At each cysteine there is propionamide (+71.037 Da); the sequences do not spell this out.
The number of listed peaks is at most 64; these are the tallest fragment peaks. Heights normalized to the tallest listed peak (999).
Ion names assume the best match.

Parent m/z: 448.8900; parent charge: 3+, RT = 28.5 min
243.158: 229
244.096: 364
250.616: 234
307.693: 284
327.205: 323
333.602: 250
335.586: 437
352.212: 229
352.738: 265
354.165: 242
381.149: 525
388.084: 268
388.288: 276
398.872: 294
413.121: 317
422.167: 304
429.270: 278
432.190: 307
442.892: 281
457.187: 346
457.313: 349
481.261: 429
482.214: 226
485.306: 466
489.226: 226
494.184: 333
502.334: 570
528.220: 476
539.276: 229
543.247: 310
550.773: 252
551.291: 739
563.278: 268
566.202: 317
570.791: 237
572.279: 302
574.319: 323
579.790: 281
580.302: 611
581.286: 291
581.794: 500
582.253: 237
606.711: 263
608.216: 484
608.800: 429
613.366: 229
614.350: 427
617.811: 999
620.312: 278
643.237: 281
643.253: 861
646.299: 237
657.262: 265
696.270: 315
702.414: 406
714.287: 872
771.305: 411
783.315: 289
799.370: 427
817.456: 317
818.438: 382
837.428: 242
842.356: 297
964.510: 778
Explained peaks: 388.288 (y(3)) | 502.334 (y(4)) | 702.414 (y(6)) | 817.456 (y(7)) | 964.510 (y(8)) | 551.291 (y(9)²⁺) | 579.790 (y(10)²⁺) | 244.096 (b(3)) | 381.149 (b(4)) | 528.220 (b(5)) | 643.253 (b(6)) | 714.287 (b(7)) | 422.167 (b(8)²⁺) | 485.306 (y(4)-NH3) | 243.158 (y(4)-NH3²⁺) | 613.366 (y(5)-H2O) | 614.350 (y(5)-NH3) | 570.791 (y(10)-H2O²⁺) | 696.270 (b(7)-H2O) | 442.892 (p-H2O³⁺)
ID: DAGHFDAENIKK - confident
Mods: none | Mass error: +0.9 ppm | Backbone bonds with an ion: 8 of 11

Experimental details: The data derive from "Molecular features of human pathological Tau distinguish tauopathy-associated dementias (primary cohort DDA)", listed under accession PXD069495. Sample source (organism): Homo sapiens. The sample: material: cerebral cortex; clinical group: Alzheimer disease; extract: sarkosyl-insoluble fraction. The digest was prepared with trypsin. MS used: timsTOF Pro.